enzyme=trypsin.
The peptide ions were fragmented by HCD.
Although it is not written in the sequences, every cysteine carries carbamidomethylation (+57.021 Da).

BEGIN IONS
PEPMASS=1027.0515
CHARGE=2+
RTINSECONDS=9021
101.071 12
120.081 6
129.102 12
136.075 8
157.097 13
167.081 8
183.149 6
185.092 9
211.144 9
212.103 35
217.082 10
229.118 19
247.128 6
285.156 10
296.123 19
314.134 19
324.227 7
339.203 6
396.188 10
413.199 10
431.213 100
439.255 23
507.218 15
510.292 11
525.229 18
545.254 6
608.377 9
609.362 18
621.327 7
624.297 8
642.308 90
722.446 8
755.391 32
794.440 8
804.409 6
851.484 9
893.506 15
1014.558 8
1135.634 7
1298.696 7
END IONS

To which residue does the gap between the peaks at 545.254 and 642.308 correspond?
The two peaks differ by 97.054; this matches proline (P), residue mass 97.053.

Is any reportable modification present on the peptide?
No modification to report.

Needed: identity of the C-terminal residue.
V, valine.

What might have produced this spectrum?
GVQPLLDAVLEYLPNPSEV
How sure: probable

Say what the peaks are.
- 431.213: y4
- 642.308: y6
- 212.103: int(PN)
- 755.391: y7
- 439.255: int(PLLD)
- 296.123: int(PSE-H2O)
- 229.118: y2-H2O
- 314.134: int(PSE)
- 609.362: int(PLLDAV)
- 525.229: int(PNPSE)
- 893.506: b9
- 157.097: b2
- 101.071: Q immonium
- 129.102: a2
- 510.292: int(PLLDA)
- 285.156: b3
- 396.188: int(PNPS)
- 413.199: y4-H2O
- 217.082: int(SE)
- 608.377: b6
- 211.144: int(PL)
- 185.092: int(PS)
- 794.440: b8
- 167.081: int(PS-H2O)
- 136.075: Y immonium
- 624.297: y6-H2O
- 1298.696: b12
- 1135.634: b11
- 324.227: int(PLL)
- 183.149: int(PL-CO)
- 545.254: y5
- 247.128: y2
- 339.203: int(QPL)

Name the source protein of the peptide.
Elongation factor G, mitochondrial (GFM1, Q96RP9), residues 305 to 323.

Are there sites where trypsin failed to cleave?
No missed sites.